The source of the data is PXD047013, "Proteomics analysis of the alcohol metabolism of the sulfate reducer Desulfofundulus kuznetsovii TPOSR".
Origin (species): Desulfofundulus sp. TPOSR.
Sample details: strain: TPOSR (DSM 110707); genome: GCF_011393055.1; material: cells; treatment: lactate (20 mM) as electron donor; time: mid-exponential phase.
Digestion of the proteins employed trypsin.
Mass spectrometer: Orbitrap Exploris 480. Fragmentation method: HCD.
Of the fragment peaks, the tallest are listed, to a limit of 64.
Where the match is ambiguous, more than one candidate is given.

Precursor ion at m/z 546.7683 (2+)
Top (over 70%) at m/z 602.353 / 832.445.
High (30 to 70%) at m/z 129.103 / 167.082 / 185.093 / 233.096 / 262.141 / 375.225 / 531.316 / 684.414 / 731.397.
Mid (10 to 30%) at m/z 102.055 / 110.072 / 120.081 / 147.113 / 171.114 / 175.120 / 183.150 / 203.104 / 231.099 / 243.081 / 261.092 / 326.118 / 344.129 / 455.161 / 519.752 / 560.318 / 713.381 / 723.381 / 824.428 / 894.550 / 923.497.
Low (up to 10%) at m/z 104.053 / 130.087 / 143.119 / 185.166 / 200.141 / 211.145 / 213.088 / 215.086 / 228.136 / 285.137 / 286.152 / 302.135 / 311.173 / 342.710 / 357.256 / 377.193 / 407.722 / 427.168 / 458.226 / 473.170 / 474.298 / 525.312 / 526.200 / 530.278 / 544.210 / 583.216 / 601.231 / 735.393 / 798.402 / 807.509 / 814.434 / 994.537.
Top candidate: EMTEAGVLDK
Probability: 99%
Runners-up: none close
Modified residues: none; Elemental formula: C45H77N11O18S; Theoretical neutral mass: 1091.5169 Da; Mass error: +4.7 ppm; Share of listed intensity explained: 62%; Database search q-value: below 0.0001
Fragment annotation: [(602.353, "y(6)"), (832.445, "y(8)"), (531.316, "y(5)"), (233.096, "a(2)"), (129.103, "y(1)-18"), (731.397, "y(7)"), (375.225, "y(3)"), (262.141, "y(2)"), (231.099, "internal-TE"), (147.113, "y(1)"), (344.129, "b(3)-18"), (102.055, "a(1)"), (243.081, "b(2)-18"), (713.381, "y(7)-18"), (261.092, "b(2)"), (203.104, "internal-TE-28"), (130.087, "y(1)-17"), (213.088, "internal-TE-18"), (473.170, "b(4)-18"), (474.298, "y(4)"), (302.135, "internal-TEA"), (104.053, "M immonium"), (228.136, "internal-AGV"), (407.722, "y(8)-18^2"), (814.434, "y(8)-18"), (544.210, "b(5)-18"), (601.231, "b(6)-18")]